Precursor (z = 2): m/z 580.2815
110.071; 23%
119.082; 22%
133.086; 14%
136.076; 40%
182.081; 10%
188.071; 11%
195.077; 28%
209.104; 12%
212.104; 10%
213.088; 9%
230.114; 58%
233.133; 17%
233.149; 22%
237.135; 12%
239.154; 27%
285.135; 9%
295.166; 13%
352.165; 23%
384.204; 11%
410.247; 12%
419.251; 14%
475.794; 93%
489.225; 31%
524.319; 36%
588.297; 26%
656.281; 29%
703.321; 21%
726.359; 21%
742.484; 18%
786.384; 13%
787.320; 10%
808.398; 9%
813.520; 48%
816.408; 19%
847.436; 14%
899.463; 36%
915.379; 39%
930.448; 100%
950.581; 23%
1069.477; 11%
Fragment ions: 352.165 y_2 | 489.225 y_3 | 588.297 y_4 | 703.321 y_5 | 816.408 y_6 | 930.448 y_7 | 230.114 b_2 | 808.398 b_7 | 212.104 b_2-H2O | 213.088 b_2-NH3 | 384.204 int(VHF) | 110.071 Imm-H
First choice: TQNLDVHFW
Confidence in the match: very high
Elemental formula: C54H74N14O15; Error: +2.3 ppm; Matched intensity: 34%; From protein: Hormone-sensitive lipase (LIPE, Q05469); Residues: 531-539

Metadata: The biological material was derived from Homo sapiens. HLA class I immunopeptidomics of primary colorectal tumours was combined with matched RNA-seq. The aim was to find tumour-associated and aberrantly expressed tumour-specific antigens, and to test whether microsatellite-stable tumours are antigen poor compared with microsatellite-unstable ones. Each tumour gave one immunoprecipitation, injected twice. The peptides were measured without protease digestion. Measured on Orbitrap Ascend.